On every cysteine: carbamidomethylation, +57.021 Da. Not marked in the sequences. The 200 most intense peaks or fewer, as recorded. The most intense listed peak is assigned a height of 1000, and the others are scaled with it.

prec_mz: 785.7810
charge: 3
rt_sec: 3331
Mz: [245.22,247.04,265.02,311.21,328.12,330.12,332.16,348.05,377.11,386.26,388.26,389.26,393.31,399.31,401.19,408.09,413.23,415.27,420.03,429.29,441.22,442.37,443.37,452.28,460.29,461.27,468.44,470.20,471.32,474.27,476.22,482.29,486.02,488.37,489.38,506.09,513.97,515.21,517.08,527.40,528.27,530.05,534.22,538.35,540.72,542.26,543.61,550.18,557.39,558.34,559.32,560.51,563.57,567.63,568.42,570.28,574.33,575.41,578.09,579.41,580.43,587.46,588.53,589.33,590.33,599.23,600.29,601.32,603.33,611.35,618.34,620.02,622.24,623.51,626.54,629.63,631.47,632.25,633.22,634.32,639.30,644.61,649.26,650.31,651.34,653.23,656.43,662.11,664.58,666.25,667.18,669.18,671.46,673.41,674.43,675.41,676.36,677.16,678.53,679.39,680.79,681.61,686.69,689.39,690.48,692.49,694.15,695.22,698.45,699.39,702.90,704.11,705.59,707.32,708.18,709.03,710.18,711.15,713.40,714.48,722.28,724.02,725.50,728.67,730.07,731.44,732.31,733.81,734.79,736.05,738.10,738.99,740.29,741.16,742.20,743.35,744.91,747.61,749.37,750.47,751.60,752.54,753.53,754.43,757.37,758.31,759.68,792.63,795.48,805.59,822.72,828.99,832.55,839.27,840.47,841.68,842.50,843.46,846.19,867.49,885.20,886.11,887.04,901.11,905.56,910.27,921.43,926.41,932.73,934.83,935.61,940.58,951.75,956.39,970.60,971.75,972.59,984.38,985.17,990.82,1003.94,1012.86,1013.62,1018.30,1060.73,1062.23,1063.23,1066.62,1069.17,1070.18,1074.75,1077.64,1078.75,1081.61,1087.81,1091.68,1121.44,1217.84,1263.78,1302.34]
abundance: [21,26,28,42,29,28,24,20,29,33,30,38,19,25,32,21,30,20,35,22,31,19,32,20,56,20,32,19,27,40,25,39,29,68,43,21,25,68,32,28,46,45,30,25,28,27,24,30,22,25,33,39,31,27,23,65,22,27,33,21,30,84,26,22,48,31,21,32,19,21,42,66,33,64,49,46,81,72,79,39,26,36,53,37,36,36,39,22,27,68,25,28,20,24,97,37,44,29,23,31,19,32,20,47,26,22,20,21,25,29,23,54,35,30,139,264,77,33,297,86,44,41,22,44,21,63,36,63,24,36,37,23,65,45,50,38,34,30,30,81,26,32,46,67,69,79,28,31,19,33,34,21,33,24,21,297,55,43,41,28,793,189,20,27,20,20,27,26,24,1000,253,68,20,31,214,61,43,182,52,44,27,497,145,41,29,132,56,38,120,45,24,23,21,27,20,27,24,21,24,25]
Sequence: AFIGVVSNPVNSTVPIAAETLKK - high, 99%
Molecular formula: C107H179N27O32 | Calculated mass: 2354.3209 Da | Cleavages seen: 9 of 22 | Source protein: Malate dehydrogenase (TCDM_04026, V5BHN5) | Protein positions: 119-141 | Order not fixed by the main ion series: A1-F2, G4-V5, N8-V14, P15-A17, E19-T20, L21-K23
Peak assignments:
* 934.83 = y(18)++
* 885.20 = y(17)++
* 1012.86 = y(20)++
* 841.68 = y(16)++
* 713.40 = y(21)+++
* 970.60 = y(9)
* 1069.17 = y(21)++
* 674.43 = b(7)
* 587.46 = b(6)
* 971.75 = y(9) isotope
* 689.39 = y(6)
* 618.34 = y(5)
* 675.41 = b(7) isotope
* 388.26 = y(3)
* 690.48 = y(6) isotope
* 588.53 = b(6) isotope
* 332.16 = b(3)

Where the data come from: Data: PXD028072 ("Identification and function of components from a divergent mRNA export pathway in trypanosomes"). Source species: Trypanosoma cruzi Dm28c. Experimental condition: strain: Dm28c; genotype: wild type. Enzyme: trypsin. MS/MS acquired on LTQ Orbitrap XL ETD. Fragment masses are of low resolution, good to about 0.5 m/z.